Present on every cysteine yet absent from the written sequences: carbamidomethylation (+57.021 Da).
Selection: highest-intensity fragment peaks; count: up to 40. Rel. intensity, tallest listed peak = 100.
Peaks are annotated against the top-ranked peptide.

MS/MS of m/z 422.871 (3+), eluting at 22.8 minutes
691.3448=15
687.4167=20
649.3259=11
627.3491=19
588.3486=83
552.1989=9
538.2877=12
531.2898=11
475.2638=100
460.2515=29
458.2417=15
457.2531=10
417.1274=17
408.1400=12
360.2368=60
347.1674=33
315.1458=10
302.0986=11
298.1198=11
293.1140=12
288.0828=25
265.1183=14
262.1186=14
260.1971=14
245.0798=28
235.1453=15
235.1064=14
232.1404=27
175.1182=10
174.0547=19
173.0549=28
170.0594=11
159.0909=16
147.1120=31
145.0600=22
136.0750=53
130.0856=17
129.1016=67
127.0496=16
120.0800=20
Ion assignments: 147.1120 = y1 +K, 360.2368 = y3 +GR, 475.2638 = y4 +N(+0.98), 588.3486 = y5 +L, 687.4167 = y6 +V, 173.0549 = b2 +DG, 288.0828 = b3 +D, 417.1274 = b4 +E, 129.1016 = y1-H2O, 130.0856 = y1-NH3, 457.2531 = y4-H2O, 458.2417 = y4-NH3, 145.0600 = a2, 245.0798 = int. DE, 265.1183 = int. EY-CO, 293.1140 = int. EY, 302.0986 = int. GDE, 408.1400 = int. DEY, 136.0750 = imm. Y
Sequence: DGDEYVLN(+0.98)GRK, probability 0.98
Theoretical neutral mass: 1265.5888 Da | Intensity explained: 65% | Protein: Acyl-CoA dehydrogenase, C-terminal domain protein (acdA, D5REL3) | Position in protein: 142-152

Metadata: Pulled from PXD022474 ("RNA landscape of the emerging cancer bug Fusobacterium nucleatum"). The sample analysed here came from Fusobacterium nucleatum subsp. nucleatum ATCC 23726. Sample conditions: strain: ATCC 23726. Peptides were generated by digestion with trypsin. Mass spectrometer: Orbitrap Fusion. Fragmentation method: HCD.